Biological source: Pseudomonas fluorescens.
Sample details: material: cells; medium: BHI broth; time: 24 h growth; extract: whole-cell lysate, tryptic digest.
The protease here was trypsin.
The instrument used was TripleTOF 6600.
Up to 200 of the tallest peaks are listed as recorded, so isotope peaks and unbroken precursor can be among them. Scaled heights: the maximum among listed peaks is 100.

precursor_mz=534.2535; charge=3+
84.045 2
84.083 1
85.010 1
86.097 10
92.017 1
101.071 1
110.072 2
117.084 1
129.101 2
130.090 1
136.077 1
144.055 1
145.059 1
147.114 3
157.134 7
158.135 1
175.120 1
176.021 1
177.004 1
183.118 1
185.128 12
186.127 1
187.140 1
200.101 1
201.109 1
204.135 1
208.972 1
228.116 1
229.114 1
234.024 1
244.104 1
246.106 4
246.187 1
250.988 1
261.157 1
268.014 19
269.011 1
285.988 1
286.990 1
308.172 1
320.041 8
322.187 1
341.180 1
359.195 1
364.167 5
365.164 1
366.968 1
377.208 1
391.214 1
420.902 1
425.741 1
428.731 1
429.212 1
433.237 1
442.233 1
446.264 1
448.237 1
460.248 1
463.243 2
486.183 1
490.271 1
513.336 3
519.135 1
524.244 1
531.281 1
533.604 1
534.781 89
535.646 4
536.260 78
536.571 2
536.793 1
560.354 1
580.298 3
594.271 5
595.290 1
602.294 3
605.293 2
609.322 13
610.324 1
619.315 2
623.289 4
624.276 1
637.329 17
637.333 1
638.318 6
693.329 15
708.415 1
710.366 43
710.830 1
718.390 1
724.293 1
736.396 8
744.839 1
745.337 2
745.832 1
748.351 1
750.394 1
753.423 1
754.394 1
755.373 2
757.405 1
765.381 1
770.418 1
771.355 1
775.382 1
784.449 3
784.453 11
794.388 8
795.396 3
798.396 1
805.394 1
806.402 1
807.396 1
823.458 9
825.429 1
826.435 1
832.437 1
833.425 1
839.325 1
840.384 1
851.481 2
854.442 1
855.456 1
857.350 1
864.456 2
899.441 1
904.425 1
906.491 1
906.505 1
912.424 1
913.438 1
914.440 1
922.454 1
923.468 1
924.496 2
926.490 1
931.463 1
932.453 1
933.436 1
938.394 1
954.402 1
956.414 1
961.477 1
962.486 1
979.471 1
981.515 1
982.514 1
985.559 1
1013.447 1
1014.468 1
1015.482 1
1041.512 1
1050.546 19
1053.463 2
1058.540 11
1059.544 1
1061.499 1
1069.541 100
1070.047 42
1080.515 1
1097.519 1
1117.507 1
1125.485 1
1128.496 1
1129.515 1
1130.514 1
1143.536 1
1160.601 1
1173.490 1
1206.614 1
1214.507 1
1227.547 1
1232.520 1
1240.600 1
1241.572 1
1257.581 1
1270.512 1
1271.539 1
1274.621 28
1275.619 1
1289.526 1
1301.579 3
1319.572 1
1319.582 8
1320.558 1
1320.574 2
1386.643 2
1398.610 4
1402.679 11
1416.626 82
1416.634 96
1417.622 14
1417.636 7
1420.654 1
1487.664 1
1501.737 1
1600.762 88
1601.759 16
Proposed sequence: LAPSDGEHTVMVC(cam)GK
Assignment confidence: very strong, 99%
Formula: C66H109N19O23S2
Intensity explained: 20%
Bonds covered: 13 of 14
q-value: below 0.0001
Species: Pseudomonas fluorescens
Measured neutral mass: 1599.739 Da
Interpreted peaks: 84.045 [E-18 immonium], 86.097 [L/I immonium], 110.072 [H immonium], 129.101 [y1-18], 147.114 [y1], 157.134 [a2], 158.135 [a2+i], 185.128 [b2], 204.135 [y2], 364.167 [y3], 463.243 [y4], 486.183 [int(PSDGE)], 594.271 [y5], 693.329 [y6], 794.388 [y7], 795.396 [y7+i], 913.438 [y8-18], 914.440 [y8-18+i], 931.463 [y8], 1117.507 [y10], 1214.507 [y11-18], 1232.520 [y11], 1301.579 [y12-18], 1319.582 [y12], 1320.574 [y12+i], 1398.610 [y13-18], 1416.626 [y13], 1417.622 [y13+i], 1417.636 [y13+i], 1487.664 [y14]
Another precursor seems to contribute: SGTLTYEAVK/2 at m/z 534.78, with 359.195 [b4], 446.264 [y4], 609.322 [y5], 823.458 [y7], 922.454 [b9]